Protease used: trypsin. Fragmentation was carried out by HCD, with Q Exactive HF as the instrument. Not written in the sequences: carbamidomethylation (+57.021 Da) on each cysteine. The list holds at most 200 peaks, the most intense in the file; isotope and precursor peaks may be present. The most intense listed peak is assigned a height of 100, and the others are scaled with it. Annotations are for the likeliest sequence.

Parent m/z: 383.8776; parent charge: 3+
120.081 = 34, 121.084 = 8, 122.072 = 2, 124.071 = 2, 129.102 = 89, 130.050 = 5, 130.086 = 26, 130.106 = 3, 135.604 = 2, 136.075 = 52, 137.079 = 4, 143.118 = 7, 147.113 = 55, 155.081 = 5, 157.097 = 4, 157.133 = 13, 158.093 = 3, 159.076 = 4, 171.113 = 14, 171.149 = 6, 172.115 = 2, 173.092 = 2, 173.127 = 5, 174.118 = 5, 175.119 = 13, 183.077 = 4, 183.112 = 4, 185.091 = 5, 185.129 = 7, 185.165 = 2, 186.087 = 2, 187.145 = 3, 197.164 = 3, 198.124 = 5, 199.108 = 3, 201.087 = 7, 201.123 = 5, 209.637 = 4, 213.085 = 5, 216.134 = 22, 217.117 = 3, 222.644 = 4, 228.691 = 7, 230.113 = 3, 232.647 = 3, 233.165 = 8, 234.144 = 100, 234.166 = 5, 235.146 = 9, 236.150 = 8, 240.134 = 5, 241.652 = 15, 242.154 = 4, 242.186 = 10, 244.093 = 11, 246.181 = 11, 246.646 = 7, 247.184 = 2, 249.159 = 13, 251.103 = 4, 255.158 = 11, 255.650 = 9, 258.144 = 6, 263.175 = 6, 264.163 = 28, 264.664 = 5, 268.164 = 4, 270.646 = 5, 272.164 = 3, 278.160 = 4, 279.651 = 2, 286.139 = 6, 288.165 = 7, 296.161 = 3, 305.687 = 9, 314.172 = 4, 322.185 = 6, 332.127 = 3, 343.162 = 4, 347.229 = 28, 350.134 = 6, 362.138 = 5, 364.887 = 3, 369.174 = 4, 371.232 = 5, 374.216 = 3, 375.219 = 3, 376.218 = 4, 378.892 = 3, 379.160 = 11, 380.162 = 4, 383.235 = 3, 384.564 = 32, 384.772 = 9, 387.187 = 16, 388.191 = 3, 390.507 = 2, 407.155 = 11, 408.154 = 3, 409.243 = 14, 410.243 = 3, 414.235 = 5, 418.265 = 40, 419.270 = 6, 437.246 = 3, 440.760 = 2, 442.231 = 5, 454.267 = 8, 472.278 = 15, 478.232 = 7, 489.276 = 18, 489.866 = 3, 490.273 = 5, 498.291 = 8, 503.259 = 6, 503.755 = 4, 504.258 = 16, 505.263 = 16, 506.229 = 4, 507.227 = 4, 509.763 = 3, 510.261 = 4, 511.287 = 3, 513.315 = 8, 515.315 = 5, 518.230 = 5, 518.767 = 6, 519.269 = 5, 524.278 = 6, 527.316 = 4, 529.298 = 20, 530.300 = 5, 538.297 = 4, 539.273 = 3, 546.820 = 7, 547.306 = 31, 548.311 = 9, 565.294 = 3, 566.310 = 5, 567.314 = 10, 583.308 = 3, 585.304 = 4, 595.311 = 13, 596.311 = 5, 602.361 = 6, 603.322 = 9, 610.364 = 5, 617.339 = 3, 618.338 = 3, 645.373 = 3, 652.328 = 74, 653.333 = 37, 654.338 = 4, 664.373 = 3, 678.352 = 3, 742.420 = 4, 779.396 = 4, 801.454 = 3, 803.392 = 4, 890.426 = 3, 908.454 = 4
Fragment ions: y1-H2O 129.102, y1-NH3 130.086, y1-H2O isotope 130.106, y1 147.113, y3^2 174.118, y4-NH3^2 201.123, y4^2 209.637, y2-H2O 216.134, y2-NH3 217.117, y2 234.144, y2 isotope 235.146, b2 242.186, int. EAI-H2O 296.161, int. EAI 314.172, int. MEA 332.127, y3 347.229, int. ETM 362.138, b3 371.232, y4 418.265, y4 isotope 419.270, b4-H2O 454.267, b4 472.278, y9-H2O^2 509.763, y9-NH3^2 510.261, y9^2 518.767, y9^2 isotope 519.269, y5-H2O 529.298, y5-H2O isotope 530.300, y5 547.306, y5 isotope 548.311, b5-H2O 585.304, b5 603.322, y6 678.352, y7 779.396, b7 803.392, y8-H2O 890.426
First choice: LKETMEAISK (prob. 0.99)
Mods: none
Formula: C49H88N12O17S
Cleavages seen: 9 of 9
Neutral mass: 1148.611 Da
Order not fixed by the main ion series: none